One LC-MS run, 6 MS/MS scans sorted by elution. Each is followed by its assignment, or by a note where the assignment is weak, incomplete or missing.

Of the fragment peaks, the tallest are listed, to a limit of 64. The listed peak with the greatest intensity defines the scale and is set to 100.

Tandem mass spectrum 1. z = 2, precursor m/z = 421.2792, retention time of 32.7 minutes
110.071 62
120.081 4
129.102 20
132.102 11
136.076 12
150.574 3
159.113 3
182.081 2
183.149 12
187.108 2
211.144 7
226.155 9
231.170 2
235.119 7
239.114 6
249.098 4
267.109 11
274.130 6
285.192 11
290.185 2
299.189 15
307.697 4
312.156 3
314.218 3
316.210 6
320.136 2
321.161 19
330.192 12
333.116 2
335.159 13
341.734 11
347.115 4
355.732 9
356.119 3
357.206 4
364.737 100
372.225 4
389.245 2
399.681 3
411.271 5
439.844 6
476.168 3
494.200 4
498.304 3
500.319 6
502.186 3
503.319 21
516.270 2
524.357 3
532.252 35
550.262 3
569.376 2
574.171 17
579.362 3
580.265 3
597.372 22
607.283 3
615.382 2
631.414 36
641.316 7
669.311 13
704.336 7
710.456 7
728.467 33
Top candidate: LPKGKSVL
P(correct): 99%
Molecular formula: C39H72N10O10
Calculated monoisotopic mass: 840.5433 Da
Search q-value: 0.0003
Organism: Homo sapiens
Annotation: 132.102 y1, 183.149 a2, 211.144 b2, 231.170 y2, 307.697 y6-NH3 2+, 314.218 internal KGK, 316.210 y6 2+, 355.732 b7 2+, 364.737 y7 2+, 372.225 internal GKSV, 411.271 internal PKGK, 498.304 internal PKGKS, 503.319 y5, 524.357 b5, 597.372 internal PKGKSV, 631.414 y6, 710.456 b7, 728.467 y7

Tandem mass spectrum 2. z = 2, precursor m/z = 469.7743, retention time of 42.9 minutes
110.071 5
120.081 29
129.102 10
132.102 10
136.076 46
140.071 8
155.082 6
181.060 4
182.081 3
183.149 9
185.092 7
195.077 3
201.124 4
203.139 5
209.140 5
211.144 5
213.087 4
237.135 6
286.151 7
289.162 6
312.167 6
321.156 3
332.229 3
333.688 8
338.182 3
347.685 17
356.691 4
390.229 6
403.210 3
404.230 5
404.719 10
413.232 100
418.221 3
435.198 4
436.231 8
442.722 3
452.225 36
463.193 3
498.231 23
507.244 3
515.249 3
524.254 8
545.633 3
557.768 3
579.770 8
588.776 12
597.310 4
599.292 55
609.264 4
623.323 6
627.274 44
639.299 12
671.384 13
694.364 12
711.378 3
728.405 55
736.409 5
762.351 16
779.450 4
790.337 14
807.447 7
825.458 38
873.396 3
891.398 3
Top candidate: LPGPRSQAL
P(correct): 99%
Molecular formula: C41H71N13O12
Calculated monoisotopic mass: 937.5345 Da
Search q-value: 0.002
Organism: Homo sapiens
Annotation: 132.102 y1, 183.149 a2, 203.139 y2, 211.144 b2, 404.230 b8 2+, 404.719 y8-NH3 2+, 413.232 y8 2+, 623.323 internal PGPRSQ, 671.384 y6, 711.378 y7-NH3, 728.405 y7, 736.409 b7, 779.450 a8, 807.447 b8, 825.458 y8

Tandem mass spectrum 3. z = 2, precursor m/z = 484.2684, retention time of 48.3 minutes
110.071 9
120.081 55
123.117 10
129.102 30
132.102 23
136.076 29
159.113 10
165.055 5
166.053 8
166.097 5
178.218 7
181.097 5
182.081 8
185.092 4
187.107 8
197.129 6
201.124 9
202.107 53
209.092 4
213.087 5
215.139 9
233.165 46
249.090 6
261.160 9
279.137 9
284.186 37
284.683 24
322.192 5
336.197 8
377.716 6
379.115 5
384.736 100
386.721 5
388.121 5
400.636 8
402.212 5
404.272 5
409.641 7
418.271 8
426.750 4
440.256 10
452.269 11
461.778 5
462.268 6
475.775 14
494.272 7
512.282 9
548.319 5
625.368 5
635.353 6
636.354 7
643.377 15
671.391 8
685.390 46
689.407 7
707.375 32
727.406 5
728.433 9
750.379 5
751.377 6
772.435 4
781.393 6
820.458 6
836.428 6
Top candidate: FLKQATM[Oxidation]L
P(correct): 99%
Molecular formula: C44H74N10O12S
Calculated monoisotopic mass: 966.5208 Da
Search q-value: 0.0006
Organism: Homo sapiens
Annotation: 120.081 imm. F, 132.102 y1, 215.139 y2-CH4SO, 233.165 a2, 261.160 b2, 279.137 y2, 336.197 b6-H2O 2+, 452.269 p-CH4SO 2+, 643.377 y6-CH4SO, 671.391 b6-H2O, 707.375 y6, 772.435 b7-CH4SO, 820.458 y7, 836.428 b7

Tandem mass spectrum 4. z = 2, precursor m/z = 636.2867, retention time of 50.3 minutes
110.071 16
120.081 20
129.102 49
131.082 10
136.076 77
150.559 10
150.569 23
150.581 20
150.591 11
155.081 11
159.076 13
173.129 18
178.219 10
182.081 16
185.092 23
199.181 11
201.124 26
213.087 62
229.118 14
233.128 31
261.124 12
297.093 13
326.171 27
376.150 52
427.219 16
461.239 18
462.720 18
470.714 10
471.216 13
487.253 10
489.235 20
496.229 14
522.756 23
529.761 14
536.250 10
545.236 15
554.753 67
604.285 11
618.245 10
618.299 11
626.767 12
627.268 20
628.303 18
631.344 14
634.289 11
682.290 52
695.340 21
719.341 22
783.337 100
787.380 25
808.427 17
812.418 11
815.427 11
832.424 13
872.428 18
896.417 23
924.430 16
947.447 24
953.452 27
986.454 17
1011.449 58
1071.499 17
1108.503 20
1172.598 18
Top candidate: YPDITGEKAM[Oxidation]M
P(correct): 55%
Next best: YPDITGEKAMM[Oxidation] (prob. 40%)
Organism: Homo sapiens
Annotation for the leading candidate: 136.076 imm. Y, 233.128 a2, 261.124 b2, 297.093 y2, 326.171 internal PDI, 376.150 b3, 427.219 internal PDIT, 461.239 a4, 489.235 b4, 496.229 y4, 522.756 y10-CH4SO 2+, 554.753 y10 2+, 604.285 p-CH4SO 2+, 682.290 y6, 719.341 y7-CH4SO, 783.337 y7, 832.424 y8-CH4SO, 896.417 y8, 947.447 y9-CH4SO, 1011.449 y9, 1108.503 y10

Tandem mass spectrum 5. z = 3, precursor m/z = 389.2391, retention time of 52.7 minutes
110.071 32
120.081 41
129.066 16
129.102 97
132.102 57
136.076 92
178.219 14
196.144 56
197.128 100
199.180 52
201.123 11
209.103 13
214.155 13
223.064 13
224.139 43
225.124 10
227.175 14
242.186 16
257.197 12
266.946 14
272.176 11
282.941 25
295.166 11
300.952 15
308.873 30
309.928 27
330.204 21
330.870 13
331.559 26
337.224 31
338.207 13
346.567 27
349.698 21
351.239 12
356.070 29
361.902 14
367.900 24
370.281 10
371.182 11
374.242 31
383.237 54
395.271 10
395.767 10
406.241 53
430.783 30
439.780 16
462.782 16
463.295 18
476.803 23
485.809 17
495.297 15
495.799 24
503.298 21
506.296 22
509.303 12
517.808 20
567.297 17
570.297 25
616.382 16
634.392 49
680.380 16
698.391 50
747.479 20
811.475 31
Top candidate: QLLLKKM[Oxidation]YL
P(correct): 99%
Molecular formula: C55H96N12O13S
Calculated monoisotopic mass: 1164.6941 Da
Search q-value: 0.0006
Organism: Homo sapiens
Annotation: 132.102 y1, 136.076 imm. Y, 214.155 a2, 224.139 b2-H2O, 225.124 b2-NH3, 295.166 y2, 337.224 b3-H2O, 338.207 b3-NH3, 349.698 y5 2+, 370.281 internal LKK, 374.242 y6-CH4SO 2+, 383.237 p-H2O 3+, 406.241 y6 2+, 430.783 y7-CH4SO 2+, 462.782 y7 2+, 506.296 y4-CH4SO, 517.808 b8 2+, 567.297 internal KKM[Oxidation]Y, 570.297 y4, 634.392 y5-CH4SO, 698.391 y5, 747.479 y6-CH4SO, 811.475 y6

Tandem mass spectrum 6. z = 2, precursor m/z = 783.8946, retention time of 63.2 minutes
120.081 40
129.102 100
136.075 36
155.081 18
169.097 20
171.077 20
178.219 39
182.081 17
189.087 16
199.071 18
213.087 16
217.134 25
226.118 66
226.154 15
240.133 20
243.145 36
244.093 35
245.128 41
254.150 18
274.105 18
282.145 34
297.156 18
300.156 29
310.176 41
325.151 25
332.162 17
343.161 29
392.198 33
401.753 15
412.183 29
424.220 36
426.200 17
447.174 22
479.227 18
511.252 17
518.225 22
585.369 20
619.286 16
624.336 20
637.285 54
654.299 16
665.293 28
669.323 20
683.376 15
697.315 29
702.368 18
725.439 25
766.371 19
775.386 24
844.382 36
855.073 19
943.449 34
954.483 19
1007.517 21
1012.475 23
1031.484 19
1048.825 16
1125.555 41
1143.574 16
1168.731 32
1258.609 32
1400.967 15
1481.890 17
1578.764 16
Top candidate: DTETLHFVSINKY
P(correct): 99%
Molecular formula: C71H107N17O23
Calculated monoisotopic mass: 1565.7726 Da
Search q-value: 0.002
Organism: Homo sapiens
Annotation: 120.081 imm. F, 136.075 imm. Y, 182.081 y1, 189.087 a2, 199.071 b2-H2O, 310.176 y2, 424.220 y3, 447.174 b4, 624.336 y5, 669.323 a6, 697.315 b6, 775.386 p-NH3 2+, 844.382 b7, 943.449 b8, 1007.517 y8, 1012.475 b9-H2O, 1125.555 b10-H2O, 1143.574 b10

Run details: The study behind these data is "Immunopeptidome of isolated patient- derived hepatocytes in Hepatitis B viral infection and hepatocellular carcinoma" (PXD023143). The sample comes from Homo sapiens. The sample: extract: HLA-I bound peptides (immunoprecipitation). Digestion: none; peptides measured without protease treatment. The measurements used Orbitrap Fusion Lumos as the mass spectrometer and HCD for fragmentation.